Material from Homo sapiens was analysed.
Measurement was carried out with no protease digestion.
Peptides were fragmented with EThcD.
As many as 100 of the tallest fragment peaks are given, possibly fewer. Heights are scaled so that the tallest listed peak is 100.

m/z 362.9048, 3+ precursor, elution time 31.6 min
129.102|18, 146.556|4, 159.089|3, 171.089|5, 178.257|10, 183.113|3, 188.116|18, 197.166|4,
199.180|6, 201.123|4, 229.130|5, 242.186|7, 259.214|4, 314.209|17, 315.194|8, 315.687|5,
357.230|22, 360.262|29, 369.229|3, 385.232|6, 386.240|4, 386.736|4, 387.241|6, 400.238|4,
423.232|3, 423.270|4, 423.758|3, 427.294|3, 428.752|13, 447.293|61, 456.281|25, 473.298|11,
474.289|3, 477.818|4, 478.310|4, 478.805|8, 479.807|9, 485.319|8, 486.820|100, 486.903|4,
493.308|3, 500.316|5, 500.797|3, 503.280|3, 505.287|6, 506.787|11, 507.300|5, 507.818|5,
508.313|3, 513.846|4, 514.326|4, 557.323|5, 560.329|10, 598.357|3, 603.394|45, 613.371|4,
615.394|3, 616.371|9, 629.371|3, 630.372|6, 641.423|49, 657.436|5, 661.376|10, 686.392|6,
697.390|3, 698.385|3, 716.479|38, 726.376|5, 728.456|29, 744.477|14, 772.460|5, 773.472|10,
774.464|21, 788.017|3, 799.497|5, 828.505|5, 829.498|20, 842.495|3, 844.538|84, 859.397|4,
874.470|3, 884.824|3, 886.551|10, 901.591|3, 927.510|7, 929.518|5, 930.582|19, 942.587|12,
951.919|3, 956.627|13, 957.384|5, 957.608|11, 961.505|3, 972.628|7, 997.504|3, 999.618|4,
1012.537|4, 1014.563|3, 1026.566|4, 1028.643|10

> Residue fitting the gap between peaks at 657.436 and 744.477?
The gap equals 87.041 and corresponds to serine (S), which has a residue mass of 87.032.

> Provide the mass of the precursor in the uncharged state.
Evaluating 3 × (m/z − 1.00728) gives 1085.693 Da.

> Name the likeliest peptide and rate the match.
KITSRIQKL
Confidence: near certain, 99%
Other contenders: none in contention

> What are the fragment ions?
486.82: c8²⁺, 844.54: c7, 447.29: c4, 641.42: z5, 603.39: c5, 716.48: c6, 360.26: c3, 728.46: z6, 357.23: parent-NH3³⁺, 829.50: z7, 744.48: y6, 942.59: z8, 479.81: y8²⁺, 485.32: z4, 972.63: c8, 242.19: b2, 657.44: y5, 828.51: y7-NH3, 478.31: b8²⁺, 259.21: c2

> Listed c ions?
c2, c3, c4, c5, c6, c7 and c8.